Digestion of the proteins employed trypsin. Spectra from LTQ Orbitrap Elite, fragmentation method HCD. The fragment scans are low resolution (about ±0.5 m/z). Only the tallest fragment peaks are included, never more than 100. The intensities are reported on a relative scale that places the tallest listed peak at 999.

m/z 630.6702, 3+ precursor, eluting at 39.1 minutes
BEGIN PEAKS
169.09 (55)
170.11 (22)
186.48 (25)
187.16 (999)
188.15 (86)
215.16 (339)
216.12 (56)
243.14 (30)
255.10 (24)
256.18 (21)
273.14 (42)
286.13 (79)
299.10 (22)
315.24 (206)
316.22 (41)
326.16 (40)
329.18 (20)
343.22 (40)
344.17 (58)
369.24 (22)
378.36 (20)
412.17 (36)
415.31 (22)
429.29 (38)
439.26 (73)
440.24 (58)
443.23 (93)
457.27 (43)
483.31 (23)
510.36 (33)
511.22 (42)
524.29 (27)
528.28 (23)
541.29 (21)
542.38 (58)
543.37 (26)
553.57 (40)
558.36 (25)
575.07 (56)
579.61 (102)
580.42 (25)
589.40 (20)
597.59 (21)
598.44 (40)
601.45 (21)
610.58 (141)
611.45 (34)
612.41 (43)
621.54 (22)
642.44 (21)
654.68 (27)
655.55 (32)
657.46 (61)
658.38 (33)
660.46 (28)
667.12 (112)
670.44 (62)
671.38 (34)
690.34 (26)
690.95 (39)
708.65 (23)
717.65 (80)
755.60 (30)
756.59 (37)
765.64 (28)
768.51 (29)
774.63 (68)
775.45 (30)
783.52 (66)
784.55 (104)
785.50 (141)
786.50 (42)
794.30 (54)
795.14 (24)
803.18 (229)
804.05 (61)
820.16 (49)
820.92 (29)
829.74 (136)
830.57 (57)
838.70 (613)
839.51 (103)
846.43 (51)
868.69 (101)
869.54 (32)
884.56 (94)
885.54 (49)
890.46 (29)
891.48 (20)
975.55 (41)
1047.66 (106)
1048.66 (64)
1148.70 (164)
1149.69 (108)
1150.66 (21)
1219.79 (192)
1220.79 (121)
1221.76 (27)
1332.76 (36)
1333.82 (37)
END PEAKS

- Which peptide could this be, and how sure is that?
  {"DVAGNTLATYVQDVKPAK": "99%"}

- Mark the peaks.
  187.16 is a2, 215.16 is b2, 286.13 is b3, 315.24 is y3, 343.22 is b4, 443.23 is y4 or y8(2+), 457.27 is b5, 541.29 is b6-NH3, 542.38 is y5, 543.37 is y5 M+1, 558.36 is b6, 610.58 is y11(2+), 657.46 is y6, 658.38 is y6 M+1, 667.12 is y12(2+), 717.65 is y13(2+), 768.51 is y7-NH3, 774.63 is y14(2+), 785.50 is y7, 786.50 is y7 M+1, 803.18 is y15(2+), 829.74 is y16-H2O(2+), 838.70 is y16(2+), 884.56 is y8, 885.54 is y8 M+1, 1047.66 is y9, 1048.66 is y9 M+1, 1148.70 is y10, 1149.69 is y10 M+1, 1219.79 is y11, 1220.79 is y11 M+1, 1332.76 is y12, 1333.82 is y12 M+1

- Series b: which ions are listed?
  b2, b3, b4, b5 and b6.